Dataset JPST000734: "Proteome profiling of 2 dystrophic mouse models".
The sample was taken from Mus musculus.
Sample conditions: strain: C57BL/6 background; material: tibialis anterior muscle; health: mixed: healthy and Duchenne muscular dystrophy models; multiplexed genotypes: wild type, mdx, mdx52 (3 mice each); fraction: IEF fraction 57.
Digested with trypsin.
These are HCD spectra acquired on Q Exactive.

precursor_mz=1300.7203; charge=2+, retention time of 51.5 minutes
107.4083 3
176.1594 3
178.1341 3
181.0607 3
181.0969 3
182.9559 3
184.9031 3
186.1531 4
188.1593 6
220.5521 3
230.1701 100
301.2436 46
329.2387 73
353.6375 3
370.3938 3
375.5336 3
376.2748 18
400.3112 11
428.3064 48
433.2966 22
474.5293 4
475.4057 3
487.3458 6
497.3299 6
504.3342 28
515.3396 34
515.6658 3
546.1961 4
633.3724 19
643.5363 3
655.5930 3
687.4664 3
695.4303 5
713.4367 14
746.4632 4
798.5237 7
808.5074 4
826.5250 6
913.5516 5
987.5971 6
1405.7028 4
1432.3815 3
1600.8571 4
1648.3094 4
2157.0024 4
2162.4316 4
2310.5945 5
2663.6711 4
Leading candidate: (+229.16)-VVSPTISSPVC(+57.02)QEQLIEAGK(+229.16)
Certainty: high, 99%
Modified residues: a TMT 6/10/11-plex tag on the N-terminus, carbamidomethylation on C11 and a TMT 6/10/11-plex tag on K20
Intensity explained: 84%
Bonds covered: 13 of 19
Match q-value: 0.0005
Protein match: Talin-2 (Tln2, Q71LX4)
Position in protein: 726-745
Organism: Mus musculus
Stretches of unproven order: P4-T5, P9-E13, Q14-L15
Fragment assignments:
- intact tag, 230.1701
- a_1, 301.2436
- b_1, 329.2387
- y_1, 376.2748
- a_2, 400.3112
- b_2, 428.3064
- y_2, 433.2966
- a_3, 487.3458
- b_3-H2O, 497.3299
- y_3, 504.3342
- b_3, 515.3396
- internal C(+57.02)QEQ, 546.1961
- y_4, 633.3724
- b_5-H2O, 695.4303
- b_5, 713.4367
- y_5, 746.4632
- a_6, 798.5237
- b_6-H2O, 808.5074
- b_6, 826.5250
- b_7, 913.5516
- y_7, 987.5971
- y_12, 1600.8571